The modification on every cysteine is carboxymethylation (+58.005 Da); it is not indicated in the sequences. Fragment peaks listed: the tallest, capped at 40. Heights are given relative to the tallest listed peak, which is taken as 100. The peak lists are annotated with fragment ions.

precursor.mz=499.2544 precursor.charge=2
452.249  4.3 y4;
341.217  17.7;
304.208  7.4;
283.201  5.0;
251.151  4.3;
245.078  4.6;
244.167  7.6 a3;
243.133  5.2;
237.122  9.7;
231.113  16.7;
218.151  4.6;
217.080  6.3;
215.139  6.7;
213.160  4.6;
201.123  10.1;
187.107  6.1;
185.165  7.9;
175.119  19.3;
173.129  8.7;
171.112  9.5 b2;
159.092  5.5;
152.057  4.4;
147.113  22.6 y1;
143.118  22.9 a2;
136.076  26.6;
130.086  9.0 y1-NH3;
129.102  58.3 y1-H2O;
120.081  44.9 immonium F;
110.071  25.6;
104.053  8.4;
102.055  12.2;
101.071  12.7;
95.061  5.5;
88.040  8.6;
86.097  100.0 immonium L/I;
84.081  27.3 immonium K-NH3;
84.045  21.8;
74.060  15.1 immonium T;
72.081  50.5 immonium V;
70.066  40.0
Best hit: AVTCIAFSK
Probability: 0.65
Other candidates: none

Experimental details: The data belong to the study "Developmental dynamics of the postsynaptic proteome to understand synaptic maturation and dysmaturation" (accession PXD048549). Organisms in this study: Callithrix jacchus and Mus musculus. Experimental condition: health: normal; time: adult; extract: postsynaptic density fraction. Cleaved with trypsin. Acquisition details: instrument Q Exactive HF-X, fragmentation HCD.